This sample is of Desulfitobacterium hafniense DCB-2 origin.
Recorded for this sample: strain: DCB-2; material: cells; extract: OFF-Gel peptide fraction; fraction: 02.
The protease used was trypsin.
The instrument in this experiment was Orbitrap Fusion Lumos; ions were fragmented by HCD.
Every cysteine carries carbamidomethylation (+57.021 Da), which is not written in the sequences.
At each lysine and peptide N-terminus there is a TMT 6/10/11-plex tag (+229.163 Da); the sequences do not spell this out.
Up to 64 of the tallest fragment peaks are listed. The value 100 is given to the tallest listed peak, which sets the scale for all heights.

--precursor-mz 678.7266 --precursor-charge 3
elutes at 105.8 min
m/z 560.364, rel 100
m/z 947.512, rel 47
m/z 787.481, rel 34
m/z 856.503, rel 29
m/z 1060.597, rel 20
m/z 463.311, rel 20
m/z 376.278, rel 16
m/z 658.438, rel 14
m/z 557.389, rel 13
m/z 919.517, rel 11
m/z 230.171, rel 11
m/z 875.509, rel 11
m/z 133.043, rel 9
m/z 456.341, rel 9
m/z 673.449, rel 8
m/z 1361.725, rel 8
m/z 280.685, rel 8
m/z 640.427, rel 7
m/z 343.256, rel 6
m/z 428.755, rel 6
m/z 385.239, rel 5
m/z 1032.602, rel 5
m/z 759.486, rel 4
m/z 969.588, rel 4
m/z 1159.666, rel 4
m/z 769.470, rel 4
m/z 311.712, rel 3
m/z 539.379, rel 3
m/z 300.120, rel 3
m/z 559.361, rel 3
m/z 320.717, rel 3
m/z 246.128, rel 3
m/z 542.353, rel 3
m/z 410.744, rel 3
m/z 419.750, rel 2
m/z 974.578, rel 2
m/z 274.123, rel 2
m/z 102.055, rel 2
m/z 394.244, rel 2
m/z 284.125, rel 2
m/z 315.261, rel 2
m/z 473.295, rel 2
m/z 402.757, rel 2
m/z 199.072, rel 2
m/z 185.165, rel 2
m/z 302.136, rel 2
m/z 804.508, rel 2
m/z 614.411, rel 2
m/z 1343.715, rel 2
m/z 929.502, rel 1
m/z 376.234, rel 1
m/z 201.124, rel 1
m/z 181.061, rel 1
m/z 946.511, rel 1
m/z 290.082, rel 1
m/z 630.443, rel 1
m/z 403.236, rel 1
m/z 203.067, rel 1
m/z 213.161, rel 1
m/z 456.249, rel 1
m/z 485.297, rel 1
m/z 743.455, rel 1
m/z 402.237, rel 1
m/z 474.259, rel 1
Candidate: LLTTECLVSDIPSK
Reliability: near certain
Not ruled out: none
Calculated mass: 2033.1484 Da; Precursor error: +4.7 ppm; Share of listed intensity explained: 83%; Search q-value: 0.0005; Protein: Chaperonin GroEL (groEL, B8FNT7); Position in protein: 511-524; Taxon: Desulfitobacterium hafniense; Measured neutral mass: 2033.158 Da; Peptide ends: one end was not made by the enzyme; Stretches of unproven order: S9-D10
Peak labels: 102.055: imm. E | 133.043: imm. C(cam) | 185.165: LV-28 internal | 203.067: SD internal | 213.161: LV internal | 230.171: whole tag | 246.128: CL-28 internal | 274.123: CL internal | 280.685: y3(2+) | 284.125: VSD-18 internal | 290.082: EC internal | 302.136: VSD internal | 315.261: a1 | 343.256: b1 | 376.278: y1 | 456.341: b2 | 463.311: y2 | 539.379: b3-18 | 542.353: y3-18 | 557.389: b3 | 560.364: y3 | 630.443: a4 | 640.427: b4-18 | 658.438: b4 | 673.449: y4 | 759.486: a5 | 769.470: b5-18 | 787.481: b5 | 875.509: y6 | 919.517: a6 | 929.502: b6-18 | 947.512: b6 | 974.578: y7 | 1032.602: a7 | 1060.597: b7 | 1159.666: b8 | 1343.715: b10-18 | 1361.725: b10